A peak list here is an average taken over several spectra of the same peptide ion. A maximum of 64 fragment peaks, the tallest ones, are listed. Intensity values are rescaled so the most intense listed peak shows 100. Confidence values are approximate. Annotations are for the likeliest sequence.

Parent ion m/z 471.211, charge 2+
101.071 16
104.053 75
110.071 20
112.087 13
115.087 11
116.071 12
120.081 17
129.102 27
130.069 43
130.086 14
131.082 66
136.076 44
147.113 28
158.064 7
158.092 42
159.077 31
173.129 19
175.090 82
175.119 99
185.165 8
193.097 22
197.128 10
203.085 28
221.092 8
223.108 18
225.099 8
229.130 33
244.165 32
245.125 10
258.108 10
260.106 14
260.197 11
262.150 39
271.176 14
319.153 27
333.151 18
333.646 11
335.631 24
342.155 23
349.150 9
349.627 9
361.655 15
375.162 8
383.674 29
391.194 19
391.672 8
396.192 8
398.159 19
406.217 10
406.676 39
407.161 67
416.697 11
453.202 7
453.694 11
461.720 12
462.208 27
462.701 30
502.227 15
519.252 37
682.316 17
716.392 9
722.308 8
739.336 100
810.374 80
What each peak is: 101.07 Q immonium; 104.05 M immonium; 112.09 R-NH3 immonium; 136.08 Y immonium; 158.09 y1-NH3; 175.09 a2; 175.12 y1; 193.10 internal GY-CO; 203.09 b2; 221.09 internal GY; 245.13 y2-NH3; 258.11 internal QE; 260.11 b3; 262.15 y2; 333.15 y5-NH3++; 349.15 internal GYQ; 361.66 y6-NH3++; 391.19 y3; 462.21 precursor-H2O++; 462.70 precursor-NH3++; 502.23 y4-NH3; 519.25 y4; 682.32 y5; 722.31 y6-NH3; 739.34 y6; 810.37 y7
Suggested sequence: MAGYQESR - very high
Calculated monoisotopic mass: 940.4073 Da | Bond coverage: 7 of 7

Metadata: The material is from Escherichia coli. Which fragmentation method? HCD.